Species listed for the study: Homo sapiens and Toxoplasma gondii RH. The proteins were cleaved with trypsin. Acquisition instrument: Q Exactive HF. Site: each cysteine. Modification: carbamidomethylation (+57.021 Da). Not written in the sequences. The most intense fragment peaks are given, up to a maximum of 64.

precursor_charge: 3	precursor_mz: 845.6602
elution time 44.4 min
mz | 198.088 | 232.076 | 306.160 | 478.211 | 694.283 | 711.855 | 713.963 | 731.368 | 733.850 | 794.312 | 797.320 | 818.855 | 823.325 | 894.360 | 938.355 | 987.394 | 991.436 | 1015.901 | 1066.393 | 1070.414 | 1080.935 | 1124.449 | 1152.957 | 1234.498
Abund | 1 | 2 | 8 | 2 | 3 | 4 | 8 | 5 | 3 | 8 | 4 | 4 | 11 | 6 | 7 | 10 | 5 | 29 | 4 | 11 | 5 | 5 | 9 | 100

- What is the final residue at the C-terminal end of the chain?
  Arginine, R.

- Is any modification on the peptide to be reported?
  No modification to report.

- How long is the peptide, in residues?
  Its length is 24 residues.

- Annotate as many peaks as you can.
  y11 1234.498; y19++ 1015.901; y7 823.325; y18++ 987.394; y14++ 794.312; y2 306.160; y8 938.355; y16++ 894.360; y6 694.283; y4 478.211; b2 232.076

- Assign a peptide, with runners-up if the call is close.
  ACGSEGADAESEHPAQDESEGDMR
Match probability: 99%